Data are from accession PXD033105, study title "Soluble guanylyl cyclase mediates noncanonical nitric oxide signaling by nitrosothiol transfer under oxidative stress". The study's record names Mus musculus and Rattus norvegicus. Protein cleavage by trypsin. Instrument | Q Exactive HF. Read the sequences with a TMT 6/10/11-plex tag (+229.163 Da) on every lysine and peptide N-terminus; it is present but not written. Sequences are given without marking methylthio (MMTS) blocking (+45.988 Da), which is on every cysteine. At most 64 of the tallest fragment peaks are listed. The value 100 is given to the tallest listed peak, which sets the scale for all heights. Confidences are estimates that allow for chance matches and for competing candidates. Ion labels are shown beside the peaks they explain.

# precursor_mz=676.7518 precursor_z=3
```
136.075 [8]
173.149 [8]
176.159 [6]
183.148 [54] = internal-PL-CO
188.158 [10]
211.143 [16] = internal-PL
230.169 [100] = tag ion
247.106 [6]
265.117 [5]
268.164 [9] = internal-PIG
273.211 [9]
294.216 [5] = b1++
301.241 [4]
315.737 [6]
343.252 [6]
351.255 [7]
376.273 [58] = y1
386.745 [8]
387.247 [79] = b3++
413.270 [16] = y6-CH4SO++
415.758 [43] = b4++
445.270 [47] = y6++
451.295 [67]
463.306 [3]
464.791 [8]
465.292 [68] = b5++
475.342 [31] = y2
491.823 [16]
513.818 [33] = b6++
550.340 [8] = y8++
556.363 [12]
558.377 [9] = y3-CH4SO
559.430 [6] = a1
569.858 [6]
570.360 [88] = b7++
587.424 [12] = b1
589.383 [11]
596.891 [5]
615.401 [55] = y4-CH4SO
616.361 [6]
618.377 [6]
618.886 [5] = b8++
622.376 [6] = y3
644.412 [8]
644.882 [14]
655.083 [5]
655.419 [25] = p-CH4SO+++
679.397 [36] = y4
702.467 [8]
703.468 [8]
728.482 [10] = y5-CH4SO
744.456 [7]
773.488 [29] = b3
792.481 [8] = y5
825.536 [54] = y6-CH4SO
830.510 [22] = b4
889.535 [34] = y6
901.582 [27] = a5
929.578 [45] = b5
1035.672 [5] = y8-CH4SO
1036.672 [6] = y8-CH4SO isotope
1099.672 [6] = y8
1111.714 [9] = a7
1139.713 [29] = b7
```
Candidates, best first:
* KADGVPLPIGM[Oxidation]VK | 99%
PTMs: oxidation on M11; Elemental formula: C84[13C]12H165N18[15N]3O23S; Calculated monoisotopic mass: 2027.2422 Da; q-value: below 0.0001; Protein's organism: Rattus norvegicus; Observed mass: 2027.234 Da